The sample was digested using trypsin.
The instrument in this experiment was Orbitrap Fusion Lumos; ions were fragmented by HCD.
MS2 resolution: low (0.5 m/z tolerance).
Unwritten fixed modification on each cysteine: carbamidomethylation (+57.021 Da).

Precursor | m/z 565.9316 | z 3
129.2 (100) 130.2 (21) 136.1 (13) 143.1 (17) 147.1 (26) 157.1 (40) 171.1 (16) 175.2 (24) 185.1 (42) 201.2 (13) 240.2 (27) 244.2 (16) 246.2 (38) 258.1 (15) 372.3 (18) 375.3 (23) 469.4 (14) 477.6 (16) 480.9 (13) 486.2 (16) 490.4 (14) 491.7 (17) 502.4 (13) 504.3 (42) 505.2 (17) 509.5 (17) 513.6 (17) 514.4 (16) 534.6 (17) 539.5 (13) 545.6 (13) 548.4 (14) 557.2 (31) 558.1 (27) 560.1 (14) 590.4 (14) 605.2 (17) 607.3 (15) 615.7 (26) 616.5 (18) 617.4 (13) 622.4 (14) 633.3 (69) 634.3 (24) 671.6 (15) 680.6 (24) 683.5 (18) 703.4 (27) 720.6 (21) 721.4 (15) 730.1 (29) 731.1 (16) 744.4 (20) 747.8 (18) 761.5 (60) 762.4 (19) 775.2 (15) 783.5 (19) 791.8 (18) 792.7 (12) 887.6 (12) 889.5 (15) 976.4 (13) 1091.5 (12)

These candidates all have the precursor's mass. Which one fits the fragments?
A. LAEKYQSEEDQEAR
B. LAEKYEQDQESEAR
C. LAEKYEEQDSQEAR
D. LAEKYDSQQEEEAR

Selected: D, LAEKYDSQQEEEAR. b and y ion matches: 9 for A, 9 for B, 9 for C and 13 for D.

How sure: 99%
Annotated peaks:
imm Y 136.1
a(2) or y(1)-18 157.1
y(1) 175.2
b(2) 185.1
y(2) 246.2
y(3) 375.3
y(4) 504.3
y(4) 13C 505.2
parent-18^3 560.1
y(5) 633.3
y(5) 13C 634.3
b(6)-17 703.4
b(6) 720.6
y(6)-17 744.4
y(6) 761.5
y(6) 13C 762.4
y(7) 889.5
y(8) 976.4
y(9) 1091.5